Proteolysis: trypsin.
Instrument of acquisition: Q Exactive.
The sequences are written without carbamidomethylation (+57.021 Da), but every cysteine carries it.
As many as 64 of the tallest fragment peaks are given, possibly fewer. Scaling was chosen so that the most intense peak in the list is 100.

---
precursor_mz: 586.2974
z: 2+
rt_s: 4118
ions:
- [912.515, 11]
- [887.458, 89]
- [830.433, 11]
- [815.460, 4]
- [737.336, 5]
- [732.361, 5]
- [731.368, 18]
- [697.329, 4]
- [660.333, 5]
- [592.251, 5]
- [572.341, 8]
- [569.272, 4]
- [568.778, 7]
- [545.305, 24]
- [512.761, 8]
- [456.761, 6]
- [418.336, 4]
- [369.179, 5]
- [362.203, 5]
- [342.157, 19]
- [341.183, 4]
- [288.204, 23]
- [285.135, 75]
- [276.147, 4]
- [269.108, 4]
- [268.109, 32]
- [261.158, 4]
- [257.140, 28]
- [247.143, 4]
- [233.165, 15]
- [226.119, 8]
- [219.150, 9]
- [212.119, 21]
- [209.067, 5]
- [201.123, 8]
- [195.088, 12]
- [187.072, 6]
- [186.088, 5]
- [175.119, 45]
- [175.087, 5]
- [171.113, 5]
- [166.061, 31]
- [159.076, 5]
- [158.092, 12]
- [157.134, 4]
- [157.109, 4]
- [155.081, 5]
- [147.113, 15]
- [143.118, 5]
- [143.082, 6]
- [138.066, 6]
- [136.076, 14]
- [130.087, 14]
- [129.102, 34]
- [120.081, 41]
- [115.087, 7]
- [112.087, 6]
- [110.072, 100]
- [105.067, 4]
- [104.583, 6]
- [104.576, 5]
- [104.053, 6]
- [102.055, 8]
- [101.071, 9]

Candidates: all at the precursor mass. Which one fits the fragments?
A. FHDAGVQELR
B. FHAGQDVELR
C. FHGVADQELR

Answer: C

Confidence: 99%
Fragment ions: {"Q immonium": 101.071, "E immonium": 102.055, "H immonium": 110.072, "R-NH3 immonium": 112.087, "F immonium": 120.081, "int(VA-CO)": 143.118, "y1-H2O": 157.109, "y1-NH3": 158.092, "int(AD-CO)": 159.076, "int(VA)": 171.113, "y1": 175.119, "int(AD)": 187.072, "int(HG)": 195.088, "a2": 257.140, "b2": 285.135, "y2": 288.204, "b3": 342.157, "y9(2+)": 512.761, "y4": 545.305, "y5": 660.333, "y6": 731.368, "b7-H2O": 737.336, "y7": 830.433, "y8": 887.458}